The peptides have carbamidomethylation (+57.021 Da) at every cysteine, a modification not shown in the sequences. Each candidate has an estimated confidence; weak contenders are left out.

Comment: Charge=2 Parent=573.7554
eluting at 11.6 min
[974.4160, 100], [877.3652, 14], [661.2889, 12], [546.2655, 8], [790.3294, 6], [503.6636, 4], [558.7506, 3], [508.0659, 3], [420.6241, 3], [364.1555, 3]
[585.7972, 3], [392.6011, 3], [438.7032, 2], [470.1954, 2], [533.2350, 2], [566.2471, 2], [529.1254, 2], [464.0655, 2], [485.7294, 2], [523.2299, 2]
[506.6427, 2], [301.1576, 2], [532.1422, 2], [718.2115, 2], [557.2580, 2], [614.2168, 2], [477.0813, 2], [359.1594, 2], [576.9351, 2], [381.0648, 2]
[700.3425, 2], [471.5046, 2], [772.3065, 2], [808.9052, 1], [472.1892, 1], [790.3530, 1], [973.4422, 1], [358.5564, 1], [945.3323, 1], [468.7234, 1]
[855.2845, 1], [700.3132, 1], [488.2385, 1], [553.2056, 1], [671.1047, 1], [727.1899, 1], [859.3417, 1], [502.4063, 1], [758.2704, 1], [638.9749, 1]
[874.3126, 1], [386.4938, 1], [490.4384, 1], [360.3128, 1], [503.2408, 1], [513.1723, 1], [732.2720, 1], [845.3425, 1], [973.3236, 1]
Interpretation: TAPSEDGEGGAR, confident
Formula: C44H71N15O21
Calculated mass: 1145.4949 Da
Error: +1.2 ppm
Intensity explained: 61%
Bonds covered: 6 of 11
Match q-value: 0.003
From protein: 3-oxoacyl-[acyl-carrier-protein] synthase 2 (CCNA_01750, A0A0H3CA77)
Residues: 285-296
Neutral mass: 1145.496 Da
Order not shown by the fragments: G7-R12
Fragment matches: 546.2655: y6; 661.2889: y7; 790.3294: y8; 877.3652: y9; 974.4160: y10; 523.2299: y11++

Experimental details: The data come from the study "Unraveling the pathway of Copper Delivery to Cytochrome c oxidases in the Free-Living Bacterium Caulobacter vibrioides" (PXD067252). The sample derives from Caulobacter vibrioides NA1000. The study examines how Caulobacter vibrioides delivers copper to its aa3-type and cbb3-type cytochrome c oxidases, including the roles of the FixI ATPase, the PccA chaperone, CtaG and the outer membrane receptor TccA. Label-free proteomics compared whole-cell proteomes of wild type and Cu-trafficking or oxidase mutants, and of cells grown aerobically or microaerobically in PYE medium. Experimental condition: strain: NA1000; material: whole cells. The proteins underwent trypsin digestion. Source instrument: timsTOF Pro.